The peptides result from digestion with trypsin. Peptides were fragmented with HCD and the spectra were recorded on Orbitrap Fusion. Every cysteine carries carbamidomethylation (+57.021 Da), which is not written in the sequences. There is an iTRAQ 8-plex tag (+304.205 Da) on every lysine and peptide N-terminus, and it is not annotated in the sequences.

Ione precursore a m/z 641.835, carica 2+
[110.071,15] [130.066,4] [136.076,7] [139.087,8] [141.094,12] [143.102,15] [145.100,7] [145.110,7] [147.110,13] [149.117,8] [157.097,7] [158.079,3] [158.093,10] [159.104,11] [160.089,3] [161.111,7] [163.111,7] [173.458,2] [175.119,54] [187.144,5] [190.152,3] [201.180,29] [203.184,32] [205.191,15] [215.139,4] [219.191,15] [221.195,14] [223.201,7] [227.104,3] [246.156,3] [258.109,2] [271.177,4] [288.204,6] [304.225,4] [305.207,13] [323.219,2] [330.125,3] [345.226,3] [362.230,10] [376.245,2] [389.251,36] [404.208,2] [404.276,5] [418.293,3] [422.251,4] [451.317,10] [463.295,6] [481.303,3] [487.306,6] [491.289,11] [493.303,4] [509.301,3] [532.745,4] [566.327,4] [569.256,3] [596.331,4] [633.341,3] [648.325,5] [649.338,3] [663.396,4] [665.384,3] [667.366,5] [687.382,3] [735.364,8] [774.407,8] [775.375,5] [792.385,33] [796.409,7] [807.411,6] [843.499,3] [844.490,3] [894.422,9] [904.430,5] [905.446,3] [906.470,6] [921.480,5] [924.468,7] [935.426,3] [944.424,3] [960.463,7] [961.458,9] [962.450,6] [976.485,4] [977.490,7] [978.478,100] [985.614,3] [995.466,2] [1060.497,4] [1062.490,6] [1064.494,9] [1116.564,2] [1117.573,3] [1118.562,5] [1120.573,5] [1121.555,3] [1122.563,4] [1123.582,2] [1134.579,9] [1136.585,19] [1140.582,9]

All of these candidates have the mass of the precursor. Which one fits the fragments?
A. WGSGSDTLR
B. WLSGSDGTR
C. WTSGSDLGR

Choice A (WGSGSDTLR).

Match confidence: firm
Peaks accounted for:
158.093 → y1-NH3
175.119 → y1
271.177 → y2-NH3
288.204 → y2
389.251 → y3
463.295 → a1
491.289 → b1
648.325 → y6
735.364 → y7
792.385 → y8
894.422 → b6
995.466 → b7